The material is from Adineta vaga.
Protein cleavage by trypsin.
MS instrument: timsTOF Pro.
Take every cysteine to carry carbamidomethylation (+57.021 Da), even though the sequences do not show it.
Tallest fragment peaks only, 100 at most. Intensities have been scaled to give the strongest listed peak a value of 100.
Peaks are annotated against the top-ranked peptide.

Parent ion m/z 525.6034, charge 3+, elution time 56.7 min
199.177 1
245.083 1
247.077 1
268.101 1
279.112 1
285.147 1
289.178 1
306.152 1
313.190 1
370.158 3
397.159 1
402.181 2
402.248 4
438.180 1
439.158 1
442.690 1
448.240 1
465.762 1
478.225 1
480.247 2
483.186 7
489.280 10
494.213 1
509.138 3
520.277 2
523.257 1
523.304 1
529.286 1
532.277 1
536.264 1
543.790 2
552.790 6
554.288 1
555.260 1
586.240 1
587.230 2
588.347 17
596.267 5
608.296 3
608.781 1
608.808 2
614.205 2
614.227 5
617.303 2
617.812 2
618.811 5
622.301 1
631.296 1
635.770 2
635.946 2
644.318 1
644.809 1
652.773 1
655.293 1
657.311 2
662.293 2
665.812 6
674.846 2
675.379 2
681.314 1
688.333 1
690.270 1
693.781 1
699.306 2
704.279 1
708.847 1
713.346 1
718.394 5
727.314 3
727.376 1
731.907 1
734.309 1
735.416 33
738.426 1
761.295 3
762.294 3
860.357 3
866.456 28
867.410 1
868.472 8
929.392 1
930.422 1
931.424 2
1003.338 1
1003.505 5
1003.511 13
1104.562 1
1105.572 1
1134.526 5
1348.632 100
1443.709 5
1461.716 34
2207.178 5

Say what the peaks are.
402.25 y3 +INR | 489.28 y4 +S | 588.35 y5 +V | 735.42 y6 +F | 866.46 y7 +M | 1003.51 y8 +H | 1104.56 y9 +T | 552.79 y9^2+ | 617.30 y10^2+ +E | 1348.63 y11 +D | 1461.72 y12 +I | 718.39 y6-17 | 608.30 y10-18^2+ | 665.81 y11-18^2+ | 1443.71 y12-18 | 554.29 b5-18 | 483.19 internal-DETH | 1105.57 y9 iso1

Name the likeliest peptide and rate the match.
LIDETHMFVSINR
Probability correct: 0.99
Other contenders: none found

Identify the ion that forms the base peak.
The ion y11 accounts for m/z 1348.632: the last 11 residues (DETHMFVSINR), charge 1+.

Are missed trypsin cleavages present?
No missed sites.